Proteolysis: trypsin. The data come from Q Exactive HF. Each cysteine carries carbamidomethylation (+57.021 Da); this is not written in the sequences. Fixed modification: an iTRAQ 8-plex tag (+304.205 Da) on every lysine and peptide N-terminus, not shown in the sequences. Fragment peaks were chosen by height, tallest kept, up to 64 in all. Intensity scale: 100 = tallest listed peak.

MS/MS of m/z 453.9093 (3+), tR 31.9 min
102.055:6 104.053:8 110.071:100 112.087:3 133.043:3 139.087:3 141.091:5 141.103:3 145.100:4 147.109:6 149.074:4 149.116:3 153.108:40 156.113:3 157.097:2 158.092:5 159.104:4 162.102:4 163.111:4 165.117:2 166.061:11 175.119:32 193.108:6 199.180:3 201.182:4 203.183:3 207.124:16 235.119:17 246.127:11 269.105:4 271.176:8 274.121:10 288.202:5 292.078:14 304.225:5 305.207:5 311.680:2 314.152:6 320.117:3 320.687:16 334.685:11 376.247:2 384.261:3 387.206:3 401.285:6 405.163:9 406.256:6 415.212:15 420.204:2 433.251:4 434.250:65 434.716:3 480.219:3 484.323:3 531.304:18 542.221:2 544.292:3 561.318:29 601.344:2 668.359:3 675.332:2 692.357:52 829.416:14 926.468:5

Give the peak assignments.
102.055 is E immonium | 104.053 is M immonium | 110.071 is H immonium | 112.087 is R-NH3 immonium | 133.043 is C(cam) immonium | 158.092 is y1-NH3 | 175.119 is y1 | 207.124 is PH-CO internal | 235.119 is PH internal | 246.127 is CL-CO internal | 269.105 is HM internal | 271.176 is y2-NH3 | 274.121 is CL internal | 288.202 is y2 | 292.078 is MC internal | 334.685 is b3(2+) | 384.261 is y3-NH3 | 387.206 is CLI internal | 401.285 is y3 | 405.163 is MCL internal | 406.256 is a1 | 415.212 is y6(2+) | 434.250 is b1 | 480.219 is b5(2+) | 531.304 is b2 | 542.221 is HMCL internal | 544.292 is y4-NH3 | 561.318 is y4 | 668.359 is b3 | 675.332 is y5-NH3 | 692.357 is y5 | 829.416 is y6 | 926.468 is y7

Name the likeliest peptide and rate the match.
EPHMCLIR, near certain, 99%